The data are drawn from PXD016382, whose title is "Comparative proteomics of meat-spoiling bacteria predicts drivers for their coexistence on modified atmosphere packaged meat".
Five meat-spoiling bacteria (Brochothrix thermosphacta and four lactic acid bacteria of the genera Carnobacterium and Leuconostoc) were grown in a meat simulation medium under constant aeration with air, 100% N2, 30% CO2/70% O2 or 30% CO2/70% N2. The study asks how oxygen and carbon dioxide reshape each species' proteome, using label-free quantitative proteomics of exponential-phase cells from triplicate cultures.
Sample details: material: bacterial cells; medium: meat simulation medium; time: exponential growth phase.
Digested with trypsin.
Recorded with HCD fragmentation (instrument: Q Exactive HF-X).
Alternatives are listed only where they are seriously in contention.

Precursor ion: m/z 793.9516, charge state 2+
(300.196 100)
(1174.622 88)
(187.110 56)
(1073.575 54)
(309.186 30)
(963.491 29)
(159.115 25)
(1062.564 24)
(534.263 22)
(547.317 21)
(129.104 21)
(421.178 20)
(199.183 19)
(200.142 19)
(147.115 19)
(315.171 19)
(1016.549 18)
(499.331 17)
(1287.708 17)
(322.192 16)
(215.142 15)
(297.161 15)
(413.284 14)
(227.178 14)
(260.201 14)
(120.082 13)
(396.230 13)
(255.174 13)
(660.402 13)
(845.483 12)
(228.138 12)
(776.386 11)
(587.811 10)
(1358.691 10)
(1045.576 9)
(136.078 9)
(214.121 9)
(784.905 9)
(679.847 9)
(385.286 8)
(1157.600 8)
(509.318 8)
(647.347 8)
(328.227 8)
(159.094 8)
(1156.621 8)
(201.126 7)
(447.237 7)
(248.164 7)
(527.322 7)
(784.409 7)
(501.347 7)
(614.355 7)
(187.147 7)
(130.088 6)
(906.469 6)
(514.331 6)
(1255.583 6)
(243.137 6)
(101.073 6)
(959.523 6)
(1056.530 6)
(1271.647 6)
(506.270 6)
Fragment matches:
* 147.115 = y1
* 260.201 = y2
* 547.317 = y5
* 660.402 = y6
* 845.483 = y8
* 959.523 = y9
* 1016.549 = y10
* 1073.575 = y11
* 1174.622 = y12
* 587.811 = y12²⁺
* 1287.708 = y13
* 187.110 = b2
* 300.196 = b3
* 413.284 = b4
* 514.331 = b5
* 129.104 = y1-H2O
* 130.088 = y1-NH3
* 1156.621 = y12-H2O
* 1157.600 = y12-NH3
* 159.115 = a2
* 385.286 = a4
* 187.147 = internal IT-CO
* 199.183 = internal LI-CO
* 215.142 = internal IT
* 227.178 = internal LI
* 243.137 = internal EL
* 328.227 = internal LIT
* 101.073 = immonium Q
Rank 1: SVLITGGNGQLGTELK - 0.99
Molecular formula: C68H119N19O24 | Calculated monoisotopic mass: 1585.8675 Da | Backbone bonds with an ion: 11 of 15 | Protein: dTDP-4-dehydrorhamnose reductase (rfbD, A0A2R7ZYF1) | Location: 2-17 | Residues the ladder does not order: S1-V2, G9-Q10, G12-E14